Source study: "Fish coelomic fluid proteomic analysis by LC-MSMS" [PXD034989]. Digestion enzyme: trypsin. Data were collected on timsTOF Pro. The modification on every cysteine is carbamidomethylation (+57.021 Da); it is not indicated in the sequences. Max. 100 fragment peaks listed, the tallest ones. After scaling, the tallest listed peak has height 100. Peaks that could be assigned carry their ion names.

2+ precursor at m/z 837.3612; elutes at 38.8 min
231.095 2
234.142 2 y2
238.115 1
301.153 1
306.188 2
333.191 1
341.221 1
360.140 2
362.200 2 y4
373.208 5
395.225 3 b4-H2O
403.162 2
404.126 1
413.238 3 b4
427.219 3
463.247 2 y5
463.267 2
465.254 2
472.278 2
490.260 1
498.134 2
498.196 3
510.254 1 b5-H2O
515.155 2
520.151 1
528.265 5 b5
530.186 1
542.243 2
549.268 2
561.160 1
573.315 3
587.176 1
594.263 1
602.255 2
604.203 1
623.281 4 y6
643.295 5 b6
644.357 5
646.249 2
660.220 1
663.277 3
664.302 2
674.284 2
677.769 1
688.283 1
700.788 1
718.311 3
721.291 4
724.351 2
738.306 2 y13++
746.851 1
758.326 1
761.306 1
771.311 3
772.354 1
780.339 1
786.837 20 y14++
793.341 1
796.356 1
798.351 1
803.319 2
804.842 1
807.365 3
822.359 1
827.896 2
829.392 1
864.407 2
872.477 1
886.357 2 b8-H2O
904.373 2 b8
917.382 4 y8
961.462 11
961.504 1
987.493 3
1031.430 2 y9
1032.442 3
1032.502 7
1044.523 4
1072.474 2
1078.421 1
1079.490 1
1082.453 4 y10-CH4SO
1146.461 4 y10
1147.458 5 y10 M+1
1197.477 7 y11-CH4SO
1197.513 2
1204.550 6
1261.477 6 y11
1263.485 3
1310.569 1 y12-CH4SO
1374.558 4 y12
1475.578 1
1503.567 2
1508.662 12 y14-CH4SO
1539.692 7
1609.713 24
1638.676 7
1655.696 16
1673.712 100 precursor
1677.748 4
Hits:
1) TPTIDDNM(ox)FCTGASK | 99%
Modifications: oxidation on M8
Elemental formula: C68H108N18O27S2
Precursor error: +0.3 ppm
Share of listed intensity explained: 48%
Bonds covered: 12 of 14
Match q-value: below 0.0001